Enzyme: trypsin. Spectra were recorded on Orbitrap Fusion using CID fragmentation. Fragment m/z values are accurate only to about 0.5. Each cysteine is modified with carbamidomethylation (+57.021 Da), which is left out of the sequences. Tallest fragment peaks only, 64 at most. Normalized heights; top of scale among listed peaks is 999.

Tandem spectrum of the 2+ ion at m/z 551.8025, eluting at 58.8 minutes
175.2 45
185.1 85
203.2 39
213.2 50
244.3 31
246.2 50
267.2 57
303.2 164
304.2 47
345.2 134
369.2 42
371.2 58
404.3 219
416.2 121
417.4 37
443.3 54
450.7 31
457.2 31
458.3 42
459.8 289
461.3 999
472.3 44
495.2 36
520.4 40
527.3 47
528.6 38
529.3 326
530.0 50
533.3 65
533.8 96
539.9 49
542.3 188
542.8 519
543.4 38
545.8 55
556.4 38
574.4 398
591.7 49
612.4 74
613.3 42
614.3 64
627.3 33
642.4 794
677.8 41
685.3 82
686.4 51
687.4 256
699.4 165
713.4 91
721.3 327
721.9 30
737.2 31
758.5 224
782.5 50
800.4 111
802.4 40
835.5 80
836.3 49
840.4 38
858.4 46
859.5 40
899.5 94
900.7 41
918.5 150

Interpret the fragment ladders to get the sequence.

The neutral mass of the precursor (m/z 551.8025, 2+) is 1101.590 Da.

In the y series, reading runs from the C-terminus and begins at water plus a proton (19.018):
y1 175.2: +156.2 = R
y2 246.2: +71.0 = A
y3 303.2: +57.0 = G
y4 404.3: +101.1 = T
y5 461.3: +57.0 = G
y6 574.4: +113.1 = L/I
y7 687.4: +113.0 = L/I
y8 758.5: +71.1 = A
y9 918.5: +160.0 = C(+57.02)
MH+ minus the last y ion: 184.1 = possibly A + L/I, or P + S (order not shown)

Take a proton (1.007) as the start and read the b series from the N-terminus:
b2 185.1: +184.1 = possibly A + L/I, or P + S (order not shown)
b3 345.2: +160.1 = C(+57.02)
b4 416.2: +71.0 = A
b5 529.3: +113.1 = L/I
b6 642.4: +113.1 = L/I
b7 699.4: +57.0 = G
b8 800.4: +101.0 = T
Last b ion to whole peptide (MH+, less water): 284.2 = possibly F + H, or H + M(+15.99), or K/Q + R (order not shown)

That gives [184.1]CALLGTGAR; these steps do not settle the rest. Read L as L or I.

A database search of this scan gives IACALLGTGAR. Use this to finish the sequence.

IA accounts for the 184.1 gap (calc. 184.121).
Whole peptide: calculated 1101.596 Da, measured 1101.590.

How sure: confident
Assignments: 175.2 is y1; 185.1 is b2; 246.2 is y2; 303.2 is y3; 345.2 is b3; 404.3 is y4; 416.2 is b4; 417.4 is b4 isotope; 443.3 is y5-H2O; 459.8 is y9^2; 461.3 is y5; 495.2 is y10^2; 529.3 is b5; 542.8 is parent-H2O^2; 556.4 is y6-H2O; 574.4 is y6; 614.3 is a6; 642.4 is b6; 687.4 is y7; 699.4 is b7; 758.5 is y8; 782.5 is b8-H2O; 800.4 is b8; 918.5 is y9